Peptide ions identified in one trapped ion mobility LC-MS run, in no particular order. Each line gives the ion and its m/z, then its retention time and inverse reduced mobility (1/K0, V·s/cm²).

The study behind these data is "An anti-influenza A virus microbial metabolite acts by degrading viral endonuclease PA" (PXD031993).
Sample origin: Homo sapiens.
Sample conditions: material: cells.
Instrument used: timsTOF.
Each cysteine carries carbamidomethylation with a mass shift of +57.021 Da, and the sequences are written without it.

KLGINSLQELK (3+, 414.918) RT 36.2 min; 1/K0 = 0.767
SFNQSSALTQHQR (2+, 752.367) RT 11.9 min; 1/K0 = 1.070
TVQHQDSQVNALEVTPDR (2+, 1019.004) RT 24.7 min; 1/K0 = 1.144
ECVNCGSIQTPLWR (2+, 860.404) RT 49.3 min; 1/K0 = 1.079
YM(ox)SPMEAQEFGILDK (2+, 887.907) RT 58.1 min; 1/K0 = 1.118
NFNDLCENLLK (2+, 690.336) RT 55.0 min; 1/K0 = 0.987
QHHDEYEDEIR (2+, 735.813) RT 9.0 min; 1/K0 = 0.995
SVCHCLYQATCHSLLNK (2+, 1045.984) RT 30.6 min; 1/K0 = 1.272
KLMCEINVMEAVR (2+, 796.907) RT 47.9 min; 1/K0 = 1.067
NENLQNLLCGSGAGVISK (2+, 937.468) RT 58.8 min; 1/K0 = 1.134
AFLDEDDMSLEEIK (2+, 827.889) RT 61.8 min; 1/K0 = 1.084
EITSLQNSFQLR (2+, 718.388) RT 50.8 min; 1/K0 = 1.012
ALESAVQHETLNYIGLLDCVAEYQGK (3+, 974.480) RT 81.0 min; 1/K0 = 1.041
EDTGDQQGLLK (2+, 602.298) RT 18.1 min; 1/K0 = 0.927
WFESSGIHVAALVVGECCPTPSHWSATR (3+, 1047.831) RT 65.1 min; 1/K0 = 1.168
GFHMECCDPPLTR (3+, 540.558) RT 30.3 min; 1/K0 = 0.780
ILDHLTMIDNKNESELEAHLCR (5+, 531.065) RT 48.0 min; 1/K0 = 0.890
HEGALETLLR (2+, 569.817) RT 37.6 min; 1/K0 = 0.886
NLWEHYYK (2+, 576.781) RT 31.1 min; 1/K0 = 0.918
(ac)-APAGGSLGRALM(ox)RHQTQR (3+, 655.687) RT 13.9 min; 1/K0 = 0.860
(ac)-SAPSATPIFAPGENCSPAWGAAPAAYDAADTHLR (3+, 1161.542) RT 72.5 min; 1/K0 = 1.137
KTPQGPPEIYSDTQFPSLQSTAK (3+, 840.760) RT 49.1 min; 1/K0 = 0.972
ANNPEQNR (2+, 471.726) RT 3.9 min; 1/K0 = 0.795
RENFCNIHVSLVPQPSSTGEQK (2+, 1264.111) RT 39.6 min; 1/K0 = 1.305
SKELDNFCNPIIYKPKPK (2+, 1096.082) RT 31.9 min; 1/K0 = 1.224
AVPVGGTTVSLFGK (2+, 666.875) RT 53.2 min; 1/K0 = 0.985
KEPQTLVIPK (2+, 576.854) RT 23.9 min; 1/K0 = 0.940
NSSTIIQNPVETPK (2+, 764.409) RT 32.8 min; 1/K0 = 1.077
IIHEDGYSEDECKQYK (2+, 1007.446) RT 11.1 min; 1/K0 = 1.185
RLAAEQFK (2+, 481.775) RT 11.3 min; 1/K0 = 0.862
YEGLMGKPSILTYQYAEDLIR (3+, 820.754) RT 75.2 min; 1/K0 = 0.970
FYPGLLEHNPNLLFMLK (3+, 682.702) RT 80.8 min; 1/K0 = 0.882
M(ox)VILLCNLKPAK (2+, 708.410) RT 42.1 min; 1/K0 = 1.018
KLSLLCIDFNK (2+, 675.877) RT 57.3 min; 1/K0 = 1.002
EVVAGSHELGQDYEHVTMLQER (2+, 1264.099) RT 40.3 min; 1/K0 = 1.317
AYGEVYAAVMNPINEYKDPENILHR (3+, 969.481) RT 66.7 min; 1/K0 = 1.149
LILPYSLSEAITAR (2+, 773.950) RT 77.2 min; 1/K0 = 1.062
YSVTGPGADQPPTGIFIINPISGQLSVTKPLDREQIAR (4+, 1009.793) RT 77.3 min; 1/K0 = 1.107
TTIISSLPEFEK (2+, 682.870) RT 58.7 min; 1/K0 = 0.976
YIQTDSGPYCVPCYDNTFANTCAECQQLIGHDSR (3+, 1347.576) RT 58.4 min; 1/K0 = 1.129
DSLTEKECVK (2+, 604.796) RT 8.9 min; 1/K0 = 0.947
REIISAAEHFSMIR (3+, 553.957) RT 40.7 min; 1/K0 = 0.878
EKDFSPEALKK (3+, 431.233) RT 13.6 min; 1/K0 = 0.770
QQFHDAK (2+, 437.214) RT 5.7 min; 1/K0 = 0.795
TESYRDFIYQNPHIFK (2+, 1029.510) RT 48.2 min; 1/K0 = 1.199
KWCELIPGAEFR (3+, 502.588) RT 52.5 min; 1/K0 = 0.807
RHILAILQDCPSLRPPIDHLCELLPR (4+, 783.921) RT 71.5 min; 1/K0 = 0.937
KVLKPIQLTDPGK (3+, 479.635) RT 21.7 min; 1/K0 = 0.877
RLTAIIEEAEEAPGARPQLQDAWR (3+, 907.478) RT 57.0 min; 1/K0 = 1.038
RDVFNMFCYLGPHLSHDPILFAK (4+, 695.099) RT 77.2 min; 1/K0 = 0.931
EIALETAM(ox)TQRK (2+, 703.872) RT 29.7 min; 1/K0 = 1.013
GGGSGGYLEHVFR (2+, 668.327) RT 36.5 min; 1/K0 = 0.998
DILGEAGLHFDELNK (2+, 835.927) RT 64.0 min; 1/K0 = 1.132
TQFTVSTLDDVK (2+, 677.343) RT 44.2 min; 1/K0 = 1.019
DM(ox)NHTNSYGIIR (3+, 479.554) RT 20.9 min; 1/K0 = 0.779
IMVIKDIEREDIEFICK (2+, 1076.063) RT 59.4 min; 1/K0 = 1.279
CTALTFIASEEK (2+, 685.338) RT 48.6 min; 1/K0 = 0.982
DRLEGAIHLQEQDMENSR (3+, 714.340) RT 32.6 min; 1/K0 = 0.889
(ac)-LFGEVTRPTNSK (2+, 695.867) RT 41.1 min; 1/K0 = 1.022
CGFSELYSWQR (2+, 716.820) RT 54.8 min; 1/K0 = 0.997
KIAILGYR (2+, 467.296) RT 30.9 min; 1/K0 = 0.842
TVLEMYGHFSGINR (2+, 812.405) RT 48.6 min; 1/K0 = 1.096